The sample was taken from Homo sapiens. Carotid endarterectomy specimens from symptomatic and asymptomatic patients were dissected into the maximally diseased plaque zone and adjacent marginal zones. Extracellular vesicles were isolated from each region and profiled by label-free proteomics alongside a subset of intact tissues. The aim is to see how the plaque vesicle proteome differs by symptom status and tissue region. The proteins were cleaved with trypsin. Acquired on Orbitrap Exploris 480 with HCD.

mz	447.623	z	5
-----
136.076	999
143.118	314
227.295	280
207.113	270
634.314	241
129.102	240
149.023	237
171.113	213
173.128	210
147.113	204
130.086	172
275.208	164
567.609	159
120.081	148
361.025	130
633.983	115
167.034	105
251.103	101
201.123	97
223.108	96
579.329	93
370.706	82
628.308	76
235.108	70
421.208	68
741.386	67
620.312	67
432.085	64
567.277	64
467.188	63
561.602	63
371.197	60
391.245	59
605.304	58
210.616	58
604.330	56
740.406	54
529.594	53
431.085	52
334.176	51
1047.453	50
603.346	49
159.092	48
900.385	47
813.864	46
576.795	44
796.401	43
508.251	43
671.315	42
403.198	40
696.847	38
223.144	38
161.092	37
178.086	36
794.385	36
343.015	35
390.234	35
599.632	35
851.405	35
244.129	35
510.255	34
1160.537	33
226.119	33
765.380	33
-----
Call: VAYSLNGHEFDFIHDVN[+0.9840]KK
Probability correct: 0.90
Molecular formula: C102H148N26O31
Theoretical neutral mass: 2233.0804 Da
Matched intensity: 65%
Bond coverage: 12 of 18
Species: Homo sapiens
Precursor neutral mass: 2233.079 Da
Fragment ions:
-----
136.076	999 [imm(Y)]
143.118	314 [a_2]
227.295	280 [none]
207.113	270 [int(AY-CO)]
634.314	241 [y_16³⁺]
129.102	240 [y_1-H2O]
149.023	237 [none]
171.113	213 [b_2]
173.128	210 [int(SL-CO)]
147.113	204 [y_1]
130.086	172 [y_1-NH3]
275.208	164 [y_2]
567.609	159 [y_14³⁺]
120.081	148 [imm(F)]
361.025	130 [none]
633.983	115 [none]
167.034	105 [none]
251.103	101 [int(YS)]
201.123	97 [int(SL)]
223.108	96 [int(YS-CO)]
579.329	93 [none]
370.706	82 [none]
628.308	76 [none]
235.108	70 [int(AY)]
421.208	68 [b_4]
741.386	67 [y_6]
620.312	67 [none]
432.085	64 [none]
567.277	64 [none]
467.188	63 [int(HDVN[+0.9840])]
561.602	63 [none]
371.197	60 [y_6²⁺]
391.245	59 [none]
605.304	58 [y_15³⁺]
210.616	58 [none]
604.330	56 [y_5]
740.406	54 [none]
529.594	53 [y_13³⁺]
431.085	52 [none]
334.176	51 [b_3]
1047.453	50 [none]
603.346	49 [none]
159.092	48 [none]
900.385	47 [none]
813.864	46 [none]
576.795	44 [none]
796.401	43 [none]
508.251	43 [none]
671.315	42 [none]
403.198	40 [b_4-H2O]
696.847	38 [y_11²⁺]
223.144	38 [none]
161.092	37 [none]
178.086	36 [none]
794.385	36 [none]
343.015	35 [none]
390.234	35 [y_3]
599.632	35 [none]
851.405	35 [none]
244.129	35 [int(N[+0.9840]K)]
510.255	34 [none]
1160.537	33 [none]
226.119	33 [none]
765.380	33 [y_12²⁺]
-----